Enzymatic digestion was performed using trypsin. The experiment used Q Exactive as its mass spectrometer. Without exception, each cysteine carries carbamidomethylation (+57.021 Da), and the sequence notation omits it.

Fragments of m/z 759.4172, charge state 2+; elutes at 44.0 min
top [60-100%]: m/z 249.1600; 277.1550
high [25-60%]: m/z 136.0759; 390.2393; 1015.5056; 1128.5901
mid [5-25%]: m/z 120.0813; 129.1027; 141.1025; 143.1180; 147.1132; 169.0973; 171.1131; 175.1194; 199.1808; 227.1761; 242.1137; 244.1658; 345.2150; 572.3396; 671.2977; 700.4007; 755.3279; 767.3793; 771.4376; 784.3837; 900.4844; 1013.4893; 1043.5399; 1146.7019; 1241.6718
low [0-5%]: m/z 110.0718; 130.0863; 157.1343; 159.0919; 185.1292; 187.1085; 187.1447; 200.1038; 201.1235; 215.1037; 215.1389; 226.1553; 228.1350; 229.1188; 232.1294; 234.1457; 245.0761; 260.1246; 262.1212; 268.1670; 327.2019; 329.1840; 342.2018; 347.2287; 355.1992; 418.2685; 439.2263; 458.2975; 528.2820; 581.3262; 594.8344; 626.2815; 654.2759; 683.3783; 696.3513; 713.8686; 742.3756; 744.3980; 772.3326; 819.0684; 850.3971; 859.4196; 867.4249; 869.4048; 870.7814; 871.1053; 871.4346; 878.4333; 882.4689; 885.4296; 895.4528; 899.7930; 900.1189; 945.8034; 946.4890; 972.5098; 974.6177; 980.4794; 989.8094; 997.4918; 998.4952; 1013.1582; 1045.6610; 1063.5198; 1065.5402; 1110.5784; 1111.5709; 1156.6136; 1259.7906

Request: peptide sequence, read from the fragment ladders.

The precursor m/z of 759.4172 at charge 2+ translates to a neutral mass of 1516.820 Da.

The y-ion series, read from the C-terminus, with a start of 19.018 (water plus a proton):
y1 147.1132: +128.0954 = K
y2 244.1658: +97.0526 = P
y3 345.2150: +101.0492 = T
y4 458.2975: +113.0825 = L/I
y5 572.3396: +114.0421 = N
y6 700.4007: +128.0611 = Q
y7 771.4376: +71.0369 = A
y8 900.4844: +129.0468 = E
y9 1015.5056: +115.0212 = D
y10 1128.5901: +113.0845 = L/I
y11 1241.6718: +113.0817 = L/I
The last y ion falls 276.16 short of MH+, which corresponds to a gap, perhaps L/I + Y

The b series is read from the N-terminus and starts from a proton (1.007):
b2 277.1550: +276.1477 = a gap, perhaps L/I + Y
b3 390.2393: +113.0843 = L/I
b(n) 946.4890: +556.2497 = a gap of unknown composition

From these steps alone: <gap 276.1477>LLDEAQNLTPK. Read L as L or I.

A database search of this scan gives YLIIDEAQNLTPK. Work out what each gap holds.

Gap 276.1477 -> YL (276.147)
Whole peptide: calculated 1516.814 Da, measured 1516.820.

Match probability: 99%
Ion assignments: b2 = 277.1550, a2 = 249.1600, y9 = 1015.5056, y10 = 1128.5901, imm. Y = 136.0759, b3 = 390.2393, y2 = 244.1658, y11 = 1241.6718, y3 = 345.2150, internal LI-CO = 199.1808, y8 = 900.4844, y7 = 771.4376, y1-H2O = 129.1027, internal LI = 227.1761, y6 = 700.4007, y5 = 572.3396, y1 = 147.1132, internal IID = 342.2018, y2-H2O = 226.1553, y9-H2O M+1 = 998.4952, internal LT-CO = 187.1447, internal ID = 229.1188, y9-H2O = 997.4918, y10-NH3 = 1111.5709, internal LT = 215.1389, y1-NH3 = 130.0863, y8-H2O = 882.4689, internal ID-CO = 201.1235, internal DE = 245.0761, y10-H2O = 1110.5784, b8 = 946.4890, y3-H2O = 327.2019, internal NLT = 329.1840, internal NL = 228.1350, y4 = 458.2975, y6-NH3 = 683.3783, internal AQ = 200.1038